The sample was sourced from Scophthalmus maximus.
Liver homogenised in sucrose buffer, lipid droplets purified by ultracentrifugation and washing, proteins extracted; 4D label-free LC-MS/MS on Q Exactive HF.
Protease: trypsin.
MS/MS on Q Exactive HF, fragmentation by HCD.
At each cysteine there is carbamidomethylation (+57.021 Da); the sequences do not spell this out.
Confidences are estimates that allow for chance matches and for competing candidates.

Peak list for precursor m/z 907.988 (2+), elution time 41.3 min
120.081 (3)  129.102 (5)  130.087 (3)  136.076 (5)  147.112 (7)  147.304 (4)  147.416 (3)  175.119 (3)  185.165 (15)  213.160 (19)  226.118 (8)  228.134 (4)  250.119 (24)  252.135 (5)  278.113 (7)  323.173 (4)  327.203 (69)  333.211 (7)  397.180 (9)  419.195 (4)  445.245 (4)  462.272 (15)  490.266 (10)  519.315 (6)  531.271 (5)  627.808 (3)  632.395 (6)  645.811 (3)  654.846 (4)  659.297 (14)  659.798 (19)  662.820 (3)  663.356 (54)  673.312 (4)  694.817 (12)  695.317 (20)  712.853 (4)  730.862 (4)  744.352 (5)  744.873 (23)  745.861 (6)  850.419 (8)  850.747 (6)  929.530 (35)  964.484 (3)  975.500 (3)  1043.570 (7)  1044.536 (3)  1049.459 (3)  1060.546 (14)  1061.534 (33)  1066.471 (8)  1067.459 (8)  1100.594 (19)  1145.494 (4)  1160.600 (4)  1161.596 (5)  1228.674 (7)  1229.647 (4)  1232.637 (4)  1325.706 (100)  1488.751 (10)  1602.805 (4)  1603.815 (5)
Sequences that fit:
1. VINYPQGNPAELSVSVK (high)
Modifications: none; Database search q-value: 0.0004; Peptide ends: one end was not made by the enzyme; Order taken from the database: V1-I2, P5-Q6, P9-E11, S13-V14, S15-V16
Assigned peaks: 129.102 y1-H2O, 130.087 y1-NH3, 136.076 Y immonium, 147.112 y1, 185.165 a2, 213.160 b2, 226.118 internal PQ, 228.134 internal IN, 250.119 internal NY-CO, 278.113 internal NY, 327.203 b3, 333.211 y3, 397.180 internal PQGN, 462.272 a4, 490.266 b4, 519.315 y5, 632.395 y6, 654.846 y13-NH3(2+), 663.356 y13(2+), 929.530 y9, 1043.570 y10, 1100.594 y11, 1325.706 y13, 1488.751 y14, 1602.805 y15, 1603.815 y15 isotope